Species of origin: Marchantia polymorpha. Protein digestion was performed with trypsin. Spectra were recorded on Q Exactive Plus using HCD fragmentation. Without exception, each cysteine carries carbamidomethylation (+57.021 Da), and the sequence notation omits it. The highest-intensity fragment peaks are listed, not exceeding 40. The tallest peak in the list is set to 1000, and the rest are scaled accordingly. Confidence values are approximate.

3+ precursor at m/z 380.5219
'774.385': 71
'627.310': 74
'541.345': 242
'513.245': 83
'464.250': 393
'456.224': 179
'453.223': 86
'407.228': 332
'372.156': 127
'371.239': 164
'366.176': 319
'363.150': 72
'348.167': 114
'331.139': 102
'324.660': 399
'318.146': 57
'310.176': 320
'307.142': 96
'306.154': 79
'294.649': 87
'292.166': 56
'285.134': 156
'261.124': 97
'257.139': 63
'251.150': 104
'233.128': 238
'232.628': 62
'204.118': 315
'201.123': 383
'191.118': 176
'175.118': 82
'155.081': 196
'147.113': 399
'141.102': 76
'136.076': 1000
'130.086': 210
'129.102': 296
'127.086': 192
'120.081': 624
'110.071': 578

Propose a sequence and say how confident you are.
DIHFYGPYK (prob. 99%)

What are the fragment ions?
y1 at 147.113 | y2 at 310.176 | y3 at 407.228 | y3(2+) at 204.118 | y4 at 464.250 | y4(2+) at 232.628 | y5 at 627.310 | y6 at 774.385 | y7(2+) at 456.224 | b3 at 366.176 | b4 at 513.245 | y1-H2O at 129.102 | y1-NH3 at 130.086 | y2-H2O at 292.166 | b3-H2O at 348.167 | a2 at 201.123 | internal GP-CO at 127.086 | internal GP at 155.081 | internal PY-CO at 233.128 | internal IH at 251.150 | internal HF-CO at 257.139 | internal PY at 261.124 | internal HF at 285.134 | internal YGP at 318.146 | Imm-H at 110.071 | Imm-F at 120.081 | Imm-Y at 136.076

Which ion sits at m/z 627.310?
The ion y5 accounts for m/z 627.310: the last 5 residues (YGPYK), charge 1+.

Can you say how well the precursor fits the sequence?
m/z (calc) = 380.5222; error = -0.8 ppm.

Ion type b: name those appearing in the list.
b3 and b4.

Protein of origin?
formate--tetrahydrofolate ligase (Mp_7g15390, A0AAF6BZV5), residues 42 to 50.